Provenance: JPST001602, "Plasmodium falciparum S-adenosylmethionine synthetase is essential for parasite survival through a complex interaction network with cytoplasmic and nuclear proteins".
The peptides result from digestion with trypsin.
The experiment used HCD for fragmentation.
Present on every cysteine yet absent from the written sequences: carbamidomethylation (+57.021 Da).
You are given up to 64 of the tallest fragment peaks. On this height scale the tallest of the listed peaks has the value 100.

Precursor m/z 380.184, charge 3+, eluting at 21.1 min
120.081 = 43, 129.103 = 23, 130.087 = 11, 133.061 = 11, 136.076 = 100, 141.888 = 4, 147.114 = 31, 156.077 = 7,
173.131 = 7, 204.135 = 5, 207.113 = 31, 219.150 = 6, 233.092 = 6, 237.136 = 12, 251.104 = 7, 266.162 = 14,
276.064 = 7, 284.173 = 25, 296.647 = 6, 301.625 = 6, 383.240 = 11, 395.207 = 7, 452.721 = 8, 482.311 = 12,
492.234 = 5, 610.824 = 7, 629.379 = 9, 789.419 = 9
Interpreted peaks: 136.076 = Y immonium, 120.081 = F immonium, 147.114 = y1, 207.113 = a2, 284.173 = y2, 129.103 = y1-H2O, 266.162 = y2-H2O, 237.136 = VH internal, 482.311 = y4, 130.087 = y1-NH3, 383.240 = y3, 629.379 = y5, 789.419 = y6, 452.721 = y7++, 395.207 = y6++, 276.064 = DC internal
Assignment: AYDCFVVHK
Posterior probability: 99%
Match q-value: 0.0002